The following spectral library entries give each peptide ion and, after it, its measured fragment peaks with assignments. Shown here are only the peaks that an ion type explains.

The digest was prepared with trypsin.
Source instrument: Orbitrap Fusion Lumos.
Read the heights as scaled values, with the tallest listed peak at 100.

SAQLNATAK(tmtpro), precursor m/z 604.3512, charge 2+
159.076=25 b2
287.135=75 b3
305.214=31 tag ion
400.220=19 b4
451.319=98 y1
505.332=45 y2-NH3
522.355=84 y2
585.303=24 b6
623.405=100 y3
694.442=76 y4
808.487=82 y5
903.553=15 y6-H2O
921.568=30 y6
Confidence: confident

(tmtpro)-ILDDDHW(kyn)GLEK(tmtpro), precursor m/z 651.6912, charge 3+
110.071=76 imm(H)
253.092=8 DH internal
305.214=21 tag ion
390.304=7 a1
418.298=34 b1
451.319=59 y1
507.267=21 b6++
531.381=12 b2
580.361=49 y2
602.301=17 b7++
630.811=18 b8++
646.407=26 b3
693.446=27 y3
750.467=72 y4
761.435=27 b4
876.461=100 b5
940.540=14 y5
1013.527=6 b6
Confidence: fairly confident

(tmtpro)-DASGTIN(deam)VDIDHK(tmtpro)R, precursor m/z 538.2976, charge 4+
110.071=24 imm(H)
305.214=21 tag ion
372.741=27 y3++
420.240=21 b1
486.797=18 y5++
487.298=21 y5++ isotope
491.275=40 b2
544.311=33 y6++
578.307=29 b3
593.844=37 y7++
635.331=42 b4
642.352=9 y8-H2O++
642.844=8 y8-NH3++
651.358=100 y8++
707.902=18 y9++
718.369=30 b5-H2O
736.377=25 b5
964.483=7 b7
Confidence: confident

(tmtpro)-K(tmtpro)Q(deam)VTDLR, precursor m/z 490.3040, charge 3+
175.119=13 y1
201.123=1 VT internal
271.175=6 y2-NH3
288.203=100 y2
305.216=1 tag ion
369.262=2 b1++
403.228=1 y3
433.784=8 b2++
483.317=4 b3++
533.841=2 b4++
591.354=46 b5++
732.389=2 y6
Confidence: confident